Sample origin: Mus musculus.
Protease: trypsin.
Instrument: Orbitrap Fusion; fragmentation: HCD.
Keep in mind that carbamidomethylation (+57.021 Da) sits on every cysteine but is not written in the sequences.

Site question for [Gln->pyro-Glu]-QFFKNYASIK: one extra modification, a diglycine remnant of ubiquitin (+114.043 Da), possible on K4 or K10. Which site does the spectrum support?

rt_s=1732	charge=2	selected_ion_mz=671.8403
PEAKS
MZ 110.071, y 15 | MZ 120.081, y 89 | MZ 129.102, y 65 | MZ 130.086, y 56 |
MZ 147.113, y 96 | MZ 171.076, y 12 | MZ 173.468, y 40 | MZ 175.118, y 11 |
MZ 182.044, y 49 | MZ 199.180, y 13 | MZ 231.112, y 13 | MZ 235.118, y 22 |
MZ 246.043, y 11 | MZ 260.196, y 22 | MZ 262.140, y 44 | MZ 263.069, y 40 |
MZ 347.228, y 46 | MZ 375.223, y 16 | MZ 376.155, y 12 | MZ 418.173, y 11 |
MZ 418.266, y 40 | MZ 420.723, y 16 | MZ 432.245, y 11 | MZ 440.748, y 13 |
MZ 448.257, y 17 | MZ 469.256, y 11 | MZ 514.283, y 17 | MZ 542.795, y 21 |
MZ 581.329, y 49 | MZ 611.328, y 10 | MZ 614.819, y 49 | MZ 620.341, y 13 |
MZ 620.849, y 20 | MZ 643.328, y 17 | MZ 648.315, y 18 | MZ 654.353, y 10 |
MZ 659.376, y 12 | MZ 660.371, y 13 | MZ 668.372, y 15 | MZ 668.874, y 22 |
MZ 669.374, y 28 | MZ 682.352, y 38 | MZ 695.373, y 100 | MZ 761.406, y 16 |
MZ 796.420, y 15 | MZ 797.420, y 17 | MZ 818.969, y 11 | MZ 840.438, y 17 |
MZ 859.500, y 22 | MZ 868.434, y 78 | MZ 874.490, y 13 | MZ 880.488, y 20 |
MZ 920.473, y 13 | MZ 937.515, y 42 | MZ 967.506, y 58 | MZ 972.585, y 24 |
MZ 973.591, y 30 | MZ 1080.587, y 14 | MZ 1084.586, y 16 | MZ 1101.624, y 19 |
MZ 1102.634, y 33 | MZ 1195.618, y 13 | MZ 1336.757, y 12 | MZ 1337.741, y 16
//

site: K4 | peptide: [Gln->pyro-Glu]-QFFK[GG]NYASIK. Putting the modification on K4 matches y1 at 147.113, y3 at 347.228 and y5 at 581.329; putting it on K10 does not.

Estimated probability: 0.99
Peak annotations:
F immonium	120.081
y1-H2O	129.102
y1-NH3	130.086
y1	147.113
a2	231.112
y2	260.196
y3	347.228
y4	418.266
y7^2+	469.256
y8^2+	542.795
y5	581.329
b4	648.315
y6	695.373
y7	937.515
y8	1084.586